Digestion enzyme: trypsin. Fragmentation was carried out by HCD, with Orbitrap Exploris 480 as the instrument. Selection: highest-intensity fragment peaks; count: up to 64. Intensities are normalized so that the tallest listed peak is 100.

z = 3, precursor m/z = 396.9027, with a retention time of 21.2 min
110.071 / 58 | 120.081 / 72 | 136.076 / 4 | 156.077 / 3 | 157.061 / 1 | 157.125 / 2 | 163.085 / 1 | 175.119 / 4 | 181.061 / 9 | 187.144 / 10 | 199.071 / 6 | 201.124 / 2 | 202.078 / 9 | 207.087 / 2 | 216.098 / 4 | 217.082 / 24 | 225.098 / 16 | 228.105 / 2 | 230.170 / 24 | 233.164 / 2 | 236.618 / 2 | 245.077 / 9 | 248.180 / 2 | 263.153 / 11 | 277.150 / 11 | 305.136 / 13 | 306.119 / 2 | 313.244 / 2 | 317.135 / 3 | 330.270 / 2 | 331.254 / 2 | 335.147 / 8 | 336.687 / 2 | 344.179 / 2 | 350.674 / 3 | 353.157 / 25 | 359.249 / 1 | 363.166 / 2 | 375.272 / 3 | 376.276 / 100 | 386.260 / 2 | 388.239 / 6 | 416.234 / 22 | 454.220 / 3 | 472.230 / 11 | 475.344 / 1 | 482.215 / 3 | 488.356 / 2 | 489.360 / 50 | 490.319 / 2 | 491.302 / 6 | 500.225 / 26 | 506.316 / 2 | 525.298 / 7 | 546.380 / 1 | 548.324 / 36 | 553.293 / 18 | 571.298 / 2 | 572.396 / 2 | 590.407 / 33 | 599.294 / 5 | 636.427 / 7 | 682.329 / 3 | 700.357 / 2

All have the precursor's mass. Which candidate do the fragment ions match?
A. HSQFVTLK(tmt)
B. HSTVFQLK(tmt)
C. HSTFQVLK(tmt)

A

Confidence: confident
Peak identities:
  110.071 immonium H
  120.081 immonium F
  201.124 internal-VT
  207.087 b2-H2O
  216.098 internal-SQ
  225.098 b2
  230.170 intact tag
  335.147 b3-H2O
  350.674 b6²⁺
  353.157 b3
  359.249 y1-NH3
  363.166 internal-SQF
  376.276 y1
  472.230 a4
  482.215 b4-H2O
  489.360 y2
  500.225 b4
  571.298 a5
  572.396 y3-H2O
  590.407 y3
  599.294 b5
  682.329 b6-H2O